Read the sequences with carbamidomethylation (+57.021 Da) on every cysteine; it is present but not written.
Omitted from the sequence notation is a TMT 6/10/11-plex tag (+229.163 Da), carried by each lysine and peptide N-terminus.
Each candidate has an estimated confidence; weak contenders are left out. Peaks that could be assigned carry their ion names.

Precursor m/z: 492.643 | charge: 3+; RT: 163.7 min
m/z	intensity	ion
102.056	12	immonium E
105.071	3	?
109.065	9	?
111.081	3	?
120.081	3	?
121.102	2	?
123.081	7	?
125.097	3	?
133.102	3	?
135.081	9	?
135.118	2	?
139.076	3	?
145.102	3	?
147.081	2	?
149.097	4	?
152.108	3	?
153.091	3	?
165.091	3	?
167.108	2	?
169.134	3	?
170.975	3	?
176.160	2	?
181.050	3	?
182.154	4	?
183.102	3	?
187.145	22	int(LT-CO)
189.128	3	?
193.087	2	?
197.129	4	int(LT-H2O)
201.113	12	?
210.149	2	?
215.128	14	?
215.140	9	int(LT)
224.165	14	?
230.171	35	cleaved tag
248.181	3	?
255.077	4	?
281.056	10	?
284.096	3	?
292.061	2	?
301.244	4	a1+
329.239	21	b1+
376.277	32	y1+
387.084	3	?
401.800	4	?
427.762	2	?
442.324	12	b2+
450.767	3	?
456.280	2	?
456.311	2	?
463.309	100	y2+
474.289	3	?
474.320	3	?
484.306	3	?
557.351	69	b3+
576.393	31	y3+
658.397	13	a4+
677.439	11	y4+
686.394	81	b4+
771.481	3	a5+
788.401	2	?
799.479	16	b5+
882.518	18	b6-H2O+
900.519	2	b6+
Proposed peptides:
1. VLDELTLSK (0.99)
Modifications: only the fixed ones; Formula: C61[13C]8H120N12[15N]2O20; Calculated mass: 1474.9012 Da; Backbone bonds with an ion: 8 of 8; Protein match: Keratin, type I cytoskeletal 10 (Krt10, P02535); Residues: 256-264; Protein's organism: Mus musculus; Observed mass: 1474.907 Da

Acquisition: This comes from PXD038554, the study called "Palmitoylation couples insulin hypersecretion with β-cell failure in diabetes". The origin of the sample is Mus musculus. Protease: trypsin. Source instrument: Q Exactive HF.